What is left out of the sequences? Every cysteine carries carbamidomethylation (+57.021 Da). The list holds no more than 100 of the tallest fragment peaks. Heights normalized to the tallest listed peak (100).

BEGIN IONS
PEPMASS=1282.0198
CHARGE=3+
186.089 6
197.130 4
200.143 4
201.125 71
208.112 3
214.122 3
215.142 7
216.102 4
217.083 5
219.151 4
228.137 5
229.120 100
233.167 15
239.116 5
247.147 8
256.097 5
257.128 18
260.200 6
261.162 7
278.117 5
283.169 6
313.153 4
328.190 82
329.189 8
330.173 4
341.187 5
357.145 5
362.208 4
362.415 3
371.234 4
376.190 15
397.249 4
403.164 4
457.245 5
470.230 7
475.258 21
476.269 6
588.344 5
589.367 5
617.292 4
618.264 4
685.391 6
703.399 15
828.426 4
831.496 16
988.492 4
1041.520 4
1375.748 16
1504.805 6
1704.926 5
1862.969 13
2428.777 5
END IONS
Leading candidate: no confident match

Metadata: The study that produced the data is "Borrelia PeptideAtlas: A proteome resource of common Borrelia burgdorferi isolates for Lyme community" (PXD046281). The sample was sourced from Borreliella burgdorferi. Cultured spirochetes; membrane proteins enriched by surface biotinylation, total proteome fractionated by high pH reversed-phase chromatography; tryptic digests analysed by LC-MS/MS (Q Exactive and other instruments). Conditions of this sample: strain: B31; time: stationary phase; method: Q Exactive.